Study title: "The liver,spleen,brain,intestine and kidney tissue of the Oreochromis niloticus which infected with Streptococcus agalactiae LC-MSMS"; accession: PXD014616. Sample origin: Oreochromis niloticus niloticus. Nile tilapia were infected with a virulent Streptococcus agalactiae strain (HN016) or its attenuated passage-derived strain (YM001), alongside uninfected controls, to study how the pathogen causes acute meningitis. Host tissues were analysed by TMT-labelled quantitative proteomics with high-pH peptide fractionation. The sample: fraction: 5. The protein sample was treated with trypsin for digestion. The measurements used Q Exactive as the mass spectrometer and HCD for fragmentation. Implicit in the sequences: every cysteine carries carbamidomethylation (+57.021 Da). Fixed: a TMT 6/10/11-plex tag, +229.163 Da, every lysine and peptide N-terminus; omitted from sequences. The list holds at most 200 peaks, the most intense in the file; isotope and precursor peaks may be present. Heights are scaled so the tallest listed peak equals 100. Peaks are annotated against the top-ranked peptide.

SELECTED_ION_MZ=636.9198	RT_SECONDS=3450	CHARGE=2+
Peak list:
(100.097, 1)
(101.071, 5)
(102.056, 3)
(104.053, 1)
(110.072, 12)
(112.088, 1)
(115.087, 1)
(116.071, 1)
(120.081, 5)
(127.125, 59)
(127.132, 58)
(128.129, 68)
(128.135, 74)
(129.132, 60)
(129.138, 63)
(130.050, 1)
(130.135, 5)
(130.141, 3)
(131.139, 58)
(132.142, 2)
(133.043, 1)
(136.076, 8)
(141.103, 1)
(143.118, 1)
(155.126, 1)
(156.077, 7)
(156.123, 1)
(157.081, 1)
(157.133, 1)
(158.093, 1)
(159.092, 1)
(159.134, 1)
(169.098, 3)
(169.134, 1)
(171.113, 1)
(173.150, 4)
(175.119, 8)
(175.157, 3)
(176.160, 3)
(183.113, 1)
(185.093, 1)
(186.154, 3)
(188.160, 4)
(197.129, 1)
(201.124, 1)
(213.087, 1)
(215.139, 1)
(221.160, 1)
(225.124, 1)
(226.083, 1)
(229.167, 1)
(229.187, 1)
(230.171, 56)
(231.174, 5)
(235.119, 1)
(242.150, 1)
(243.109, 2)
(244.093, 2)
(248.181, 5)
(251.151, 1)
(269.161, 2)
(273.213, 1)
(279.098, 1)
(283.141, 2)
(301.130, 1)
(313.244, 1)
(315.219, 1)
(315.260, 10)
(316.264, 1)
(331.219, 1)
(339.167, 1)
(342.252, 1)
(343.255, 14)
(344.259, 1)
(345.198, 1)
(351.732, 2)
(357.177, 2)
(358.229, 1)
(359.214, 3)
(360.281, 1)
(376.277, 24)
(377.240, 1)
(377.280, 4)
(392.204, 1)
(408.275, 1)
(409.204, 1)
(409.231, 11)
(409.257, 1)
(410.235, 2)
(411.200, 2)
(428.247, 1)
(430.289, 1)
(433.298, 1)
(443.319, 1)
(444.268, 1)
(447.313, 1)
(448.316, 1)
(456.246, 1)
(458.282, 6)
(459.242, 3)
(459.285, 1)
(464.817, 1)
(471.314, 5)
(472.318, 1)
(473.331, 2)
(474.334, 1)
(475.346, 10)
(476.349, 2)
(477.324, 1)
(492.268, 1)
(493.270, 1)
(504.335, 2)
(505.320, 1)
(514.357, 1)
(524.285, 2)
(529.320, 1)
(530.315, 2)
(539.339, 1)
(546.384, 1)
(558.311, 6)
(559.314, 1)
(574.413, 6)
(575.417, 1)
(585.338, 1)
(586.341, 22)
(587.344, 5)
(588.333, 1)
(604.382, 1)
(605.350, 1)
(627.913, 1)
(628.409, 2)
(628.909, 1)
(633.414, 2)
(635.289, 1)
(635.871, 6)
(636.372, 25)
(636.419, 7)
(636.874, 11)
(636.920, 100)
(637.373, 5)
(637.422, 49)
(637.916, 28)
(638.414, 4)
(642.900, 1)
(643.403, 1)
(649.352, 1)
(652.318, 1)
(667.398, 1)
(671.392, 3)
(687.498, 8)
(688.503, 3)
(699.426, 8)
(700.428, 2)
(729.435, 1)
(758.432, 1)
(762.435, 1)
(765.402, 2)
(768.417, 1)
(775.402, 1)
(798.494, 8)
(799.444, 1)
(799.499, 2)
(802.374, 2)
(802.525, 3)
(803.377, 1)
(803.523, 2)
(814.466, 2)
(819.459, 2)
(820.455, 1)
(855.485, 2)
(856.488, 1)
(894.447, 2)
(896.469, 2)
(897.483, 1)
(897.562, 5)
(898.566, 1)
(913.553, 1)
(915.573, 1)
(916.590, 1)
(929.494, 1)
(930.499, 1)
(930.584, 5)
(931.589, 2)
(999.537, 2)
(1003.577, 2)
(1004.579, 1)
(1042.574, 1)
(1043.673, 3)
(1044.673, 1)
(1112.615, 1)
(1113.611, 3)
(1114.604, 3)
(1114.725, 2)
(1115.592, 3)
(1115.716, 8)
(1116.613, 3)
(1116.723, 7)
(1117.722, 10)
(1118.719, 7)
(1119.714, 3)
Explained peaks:
y1 +K	376.277
y2 +V	475.346
y3 +V	574.413
y4 +I	687.498
y5 +D	802.525
y6 +Q	930.584
b1 +L	343.255
b2 +Q	471.314
b3 +D	586.341
b4 +I	699.426
b5 +V	798.494
b6 +V	897.562
y6-NH3	913.553
a1	315.260
a2	443.319
precursor-H2O(2+)	627.913
precursor-NH3(2+)	628.409
precursor(2+)	636.920
int. QDI	357.177
int. QDIV	456.246
Imm-Q	101.071
tag ion	230.171
reporter ion	127.125
reporter ion	127.132
reporter ion	128.129
reporter ion	128.135
reporter ion	129.132
reporter ion	129.138
reporter ion	130.135
reporter ion	130.141
reporter ion	131.139
reporter ion M+1	132.142
tag ion M+1	231.174
a1 M+1	316.264
b1 M+1	344.259
y1 M+1	377.280
b2 M+1	472.318
y2 M+1	476.349
y3 M+1	575.417
b3 M+1	587.344
precursor-NH3(2+) M+1	628.909
precursor(2+) M+1	637.422
y4 M+1	688.503
b4 M+1	700.428
b5 M+1	799.499
y5 M+1	803.523
b6 M+1	898.566
y6 M+1	931.589
Candidate peptides: {"LQDIVVK": 0.85, "LQDLVVK": 0.15}
The sequence fits with Ile and with Leu.
Molecular formula: C53[13C]8H107N11[15N]2O15
Error: +2.5 ppm
Intensity explained: 70%
Precursor neutral mass: 1271.825 Da
Order taken from the database: none